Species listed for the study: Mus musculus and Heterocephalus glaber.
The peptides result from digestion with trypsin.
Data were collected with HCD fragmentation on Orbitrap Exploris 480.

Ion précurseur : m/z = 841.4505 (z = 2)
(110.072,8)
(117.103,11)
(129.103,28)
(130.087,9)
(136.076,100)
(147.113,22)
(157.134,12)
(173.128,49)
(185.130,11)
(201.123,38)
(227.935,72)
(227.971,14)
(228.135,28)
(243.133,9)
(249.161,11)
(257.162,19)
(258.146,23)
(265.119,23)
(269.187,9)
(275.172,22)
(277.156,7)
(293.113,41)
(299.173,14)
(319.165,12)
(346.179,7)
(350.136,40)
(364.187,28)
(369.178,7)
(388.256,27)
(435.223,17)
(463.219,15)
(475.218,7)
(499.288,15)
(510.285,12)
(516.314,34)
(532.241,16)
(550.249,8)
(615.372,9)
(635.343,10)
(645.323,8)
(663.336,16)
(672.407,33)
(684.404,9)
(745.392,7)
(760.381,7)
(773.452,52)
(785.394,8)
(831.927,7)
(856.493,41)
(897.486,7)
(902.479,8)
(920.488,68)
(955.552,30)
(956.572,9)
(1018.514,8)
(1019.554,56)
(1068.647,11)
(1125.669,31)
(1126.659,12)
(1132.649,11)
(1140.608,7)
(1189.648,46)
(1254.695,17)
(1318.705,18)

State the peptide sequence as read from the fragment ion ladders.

Precursor: m/z 841.4505; charge: 2+; neutral mass: 1680.886 Da.

y ladder as read from the C-terminus, with water plus a proton (19.018) as the base:
y1 147.113: +128.095 = K
y2 275.172: +128.059 = Q
y3 388.256: +113.084 = L/I
y4 516.314: +128.058 = Q
y? 672.407: +156.093 = maybe R, or G + V; order not shown
y? 773.452: +101.045 = T
y? 920.488: +147.036 = M(+15.99)
y? 1019.554: +99.066 = V
y? 1132.649: +113.095 = L/I
y? 1318.705: +186.056 = maybe A + D, or E + G; order not shown
From the last y ion up to MH+: 363.19 = a gap that this step does not resolve

With a proton (1.007) as the starting point, the b ladder from the N-terminus reads:
b2 201.123: +200.116 = maybe L/I + S, or T + V; order not shown
b3 364.187: +163.064 = Y
b? 550.249: +186.062 = maybe W, or A + D, or E + G; order not shown
b? 663.336: +113.087 = L/I

That gives <200.116>Y<186.062>LVM(ox)T<156.093>QLQK; these steps do not settle the rest. L is written for L/I.

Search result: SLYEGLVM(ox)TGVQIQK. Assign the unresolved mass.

SL weighs 200.116, for the gap of 200.116.
EG weighs 186.064, for the gap of 186.062.
GV weighs 156.090, for the gap of 156.093.
The peptide's calculated mass is 1680.876 Da.

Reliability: confident, 99%
Assignments:
136.076	immonium Y
920.488	y8
1019.554	y9
773.452	y7
173.128	a2
293.113	int. YE
856.493	y8-CH4SO
350.136	int. YEG
201.123	b2
516.314	y4
672.407	y6
1125.669	y11-CH4SO
955.552	y9-CH4SO
364.187	b3
228.135	int. VQ
129.103	y1-H2O
388.256	y3
258.146	y2-NH3
265.119	int. YE-CO
275.172	y2
147.113	y1
257.162	y2-H2O
1318.705	y12
663.336	b6
532.241	b5-H2O
463.219	int. LYEG
499.288	y4-NH3
510.285	y9²⁺
1068.647	y10-CH4SO
1132.649	y10
249.161	int. LY-CO
635.343	a6
130.087	y1-NH3
645.323	b6-H2O
902.479	y8-H2O
550.249	b5
346.179	b3-H2O
277.156	int. LY
475.218	b4-H2O